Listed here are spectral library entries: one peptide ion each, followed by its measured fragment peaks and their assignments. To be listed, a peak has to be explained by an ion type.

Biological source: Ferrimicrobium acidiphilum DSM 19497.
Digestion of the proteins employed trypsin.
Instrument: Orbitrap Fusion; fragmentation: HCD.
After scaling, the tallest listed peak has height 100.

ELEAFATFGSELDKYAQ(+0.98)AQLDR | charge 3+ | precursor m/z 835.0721
175.119,6 "y1"
201.087,10 "internal-EA"
215.139,29 "a2"
225.123,16 "b2-H2O"
243.134,13 "b2"
290.149,3 "y2"
348.155,3 "internal-EAF"
354.166,25 "b3-H2O"
372.176,10 "b3"
407.193,3 "internal-DKY"
425.204,28 "b4-H2O"
443.213,7 "b4"
531.288,4 "y4"
547.285,3 "y9++"
562.290,3 "a5"
572.273,11 "b5-H2O"
590.285,2 "b5"
602.328,9 "y5"
604.800,2 "y10++"
643.316,4 "b6-H2O"
661.330,4 "b6"
725.868,3 "y12++"
731.372,10 "y6"
744.356,3 "b7-H2O"
769.378,7 "y13++"
788.887,4 "y14-H2O++"
797.893,32 "y14++"
802.409,14 "y7"
871.426,41 "y15++"
912.944,4 "y16-H2O++"
921.950,65 "y16++"
948.462,8 "b9-H2O"
948.963,14 "y17-NH3++"
957.469,100 "y17++"
965.471,15 "y8"
1022.001,5 "y18-H2O++"
1022.499,10 "y18-NH3++"
1031.002,80 "y18++"
1057.522,5 "y19-H2O++"
1058.016,8 "y19-NH3++"
1066.520,50 "y19++"
1067.023,75 "y19++ iso1"
1093.569,8 "y9"
1122.037,7 "y20-H2O++"
1131.042,49 "y20++"
1131.544,80 "y20++ iso1"
1208.599,8 "y10"
1321.684,4 "y11"
1450.728,3 "y12"
1594.770,5 "y14"
Reliability: 0.99